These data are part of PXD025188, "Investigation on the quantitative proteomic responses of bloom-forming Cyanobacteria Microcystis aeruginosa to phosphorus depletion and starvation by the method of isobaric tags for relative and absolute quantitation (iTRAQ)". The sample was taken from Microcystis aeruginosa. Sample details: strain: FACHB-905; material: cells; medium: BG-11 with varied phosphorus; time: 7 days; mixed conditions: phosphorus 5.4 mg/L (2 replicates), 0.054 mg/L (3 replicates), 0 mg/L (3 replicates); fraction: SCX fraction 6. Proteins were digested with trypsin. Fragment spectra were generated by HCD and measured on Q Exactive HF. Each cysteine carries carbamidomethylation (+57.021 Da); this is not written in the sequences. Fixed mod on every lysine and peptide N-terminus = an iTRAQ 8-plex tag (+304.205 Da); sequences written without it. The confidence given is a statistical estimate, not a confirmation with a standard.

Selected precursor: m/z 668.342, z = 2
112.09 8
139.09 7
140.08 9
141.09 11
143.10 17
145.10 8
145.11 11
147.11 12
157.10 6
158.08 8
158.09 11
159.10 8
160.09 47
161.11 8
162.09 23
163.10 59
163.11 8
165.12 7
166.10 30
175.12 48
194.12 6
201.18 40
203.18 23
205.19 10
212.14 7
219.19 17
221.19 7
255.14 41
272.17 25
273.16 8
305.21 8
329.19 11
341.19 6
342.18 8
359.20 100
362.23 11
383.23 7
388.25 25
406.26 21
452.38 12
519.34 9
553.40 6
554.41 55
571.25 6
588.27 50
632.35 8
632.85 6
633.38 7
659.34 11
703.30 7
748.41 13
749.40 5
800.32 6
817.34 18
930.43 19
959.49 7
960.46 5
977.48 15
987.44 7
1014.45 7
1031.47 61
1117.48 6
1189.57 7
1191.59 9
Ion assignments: 175.12: y(1) +R, 272.17: y(2) +P, 359.20: y(3) +S, 588.27: y(5) +ND, 703.30: y(6) +D, 817.34: y(7) +N, 930.43: y(8) +L, 406.26: b(1) +T, 519.34: b(2) +L, 633.38: b(3) +N, 748.41: b(4) +D, 977.48: b(6) +ND, 158.09: y(1)-NH3, 255.14: y(2)-NH3, 341.19: y(3)-H2O, 342.18: y(3)-NH3, 571.25: y(5)-NH3, 800.32: y(7)-NH3, 960.46: b(6)-NH3, 659.34: parent-H2O++, 112.09: immonium R-NH3
Assignment: TLNDNDSPR
Estimated probability: 0.99
Elemental formula: C47[13C]7H90N17[15N]O21
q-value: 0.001
Protein match: Chloroplastic outer envelope membrane protein homolog (MAE_39210, B0JQ19)
Location: 384-392
Species: Microcystis aeruginosa
Order taken from the database: N5-D6